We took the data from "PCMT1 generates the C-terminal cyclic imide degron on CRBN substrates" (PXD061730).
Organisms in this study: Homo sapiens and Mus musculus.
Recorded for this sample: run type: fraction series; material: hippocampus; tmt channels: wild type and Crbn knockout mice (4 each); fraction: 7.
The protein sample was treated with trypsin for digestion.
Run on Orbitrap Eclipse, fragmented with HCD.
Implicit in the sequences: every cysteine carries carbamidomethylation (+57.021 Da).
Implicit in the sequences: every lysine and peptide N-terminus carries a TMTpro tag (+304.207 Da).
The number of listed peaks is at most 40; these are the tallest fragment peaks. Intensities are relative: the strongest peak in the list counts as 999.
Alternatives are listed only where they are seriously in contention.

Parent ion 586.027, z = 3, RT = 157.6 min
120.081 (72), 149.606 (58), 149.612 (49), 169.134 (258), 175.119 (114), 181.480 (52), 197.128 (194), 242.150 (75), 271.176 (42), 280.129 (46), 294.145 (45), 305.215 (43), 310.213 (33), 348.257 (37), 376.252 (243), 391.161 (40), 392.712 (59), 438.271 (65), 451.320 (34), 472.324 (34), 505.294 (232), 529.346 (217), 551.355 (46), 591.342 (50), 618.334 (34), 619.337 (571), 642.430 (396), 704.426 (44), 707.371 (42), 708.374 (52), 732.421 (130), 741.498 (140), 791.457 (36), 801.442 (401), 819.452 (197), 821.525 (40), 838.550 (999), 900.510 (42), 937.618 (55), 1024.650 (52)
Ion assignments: y1 = 175.119, y4 = 472.324, y5 = 529.346, y6 = 642.430, y7 = 741.498, y8 = 838.550, y9 = 937.618, y10 = 1024.650, b1 = 376.252, b2 = 505.294, b3 = 619.337, b4 = 732.421, b5 = 819.452, y2-NH3 = 271.176, y8-NH3 = 821.525, b5-H2O = 801.442, b6-H2O = 900.510, a1 = 348.257, a3 = 591.342, a4 = 704.426, a5 = 791.457, internal VP-CO = 169.134, internal VP = 197.128, internal IGA = 242.150, internal PVI = 310.213, internal PVIGA = 438.271, internal PVIGAL = 551.355, intact tag = 305.215
Best match: AENLSVPVIGALLR (confidence 99%)
Molecular formula: C73[13C]7H139N19[15N]2O22; Calculated monoisotopic mass: 1755.0579 Da; Intensity explained: 89%; Bonds covered: 11 of 13; Measured neutral mass: 1755.059 Da; Order taken from the database: A11-L13